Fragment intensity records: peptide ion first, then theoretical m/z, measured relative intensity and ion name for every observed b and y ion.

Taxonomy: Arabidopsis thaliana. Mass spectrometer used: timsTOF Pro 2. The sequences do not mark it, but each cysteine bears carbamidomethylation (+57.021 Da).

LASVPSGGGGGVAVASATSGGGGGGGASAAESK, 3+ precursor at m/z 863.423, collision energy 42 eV
Ion at 272.1605, int. 735 = b3 | Ion at 505.2617, int. 477 = y5 | Ion at 592.2937, int. 561 = y6 | Ion at 612.3351, int. 657 = b7 |
Ion at 661.3026, int. 701 = y17^2 | Ion at 720.3522, int. 449 = y8 | Ion at 740.3372, int. 999 = y19^2 | Ion at 777.3737, int. 500 = y9 |
Ion at 834.3952, int. 410 = y10 | Ion at 840.4210, int. 421 = b11 | Ion at 891.4166, int. 309 = y11 | Ion at 939.4894, int. 236 = b12 |
Ion at 948.4381, int. 123 = y12 | Ion at 1005.4596, int. 589 = y13 | Ion at 1010.5266, int. 550 = b13 | Ion at 1062.4811, int. 466 = y14 |
Ion at 1149.5131, int. 533 = y15 | Ion at 1250.5608, int. 370 = y16 | Ion at 1338.7012, int. 758 = b17 | Ion at 1408.6299, int. 359 = y18 |
Ion at 1479.6670, int. 135 = y19

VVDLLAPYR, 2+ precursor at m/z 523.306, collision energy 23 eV
Ion at 314.1711, int. 836 = b3 | Ion at 427.2551, int. 424 = b4 | Ion at 435.2350, int. 385 = y3 | Ion at 506.2722, int. 685 = y4 |
Ion at 540.3392, int. 594 = b5 | Ion at 619.3562, int. 653 = y5 | Ion at 732.4403, int. 731 = y6 | Ion at 847.4672, int. 999 = y7

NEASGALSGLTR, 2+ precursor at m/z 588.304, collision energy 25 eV
Ion at 315.1299, int. 561 = b3 | Ion at 533.3042, int. 392 = y5 | Ion at 646.3882, int. 431 = y6 | Ion at 717.4254, int. 999 = y7 |
Ion at 774.4468, int. 868 = y8 | Ion at 861.4789, int. 372 = y9 | Ion at 932.5160, int. 600 = y10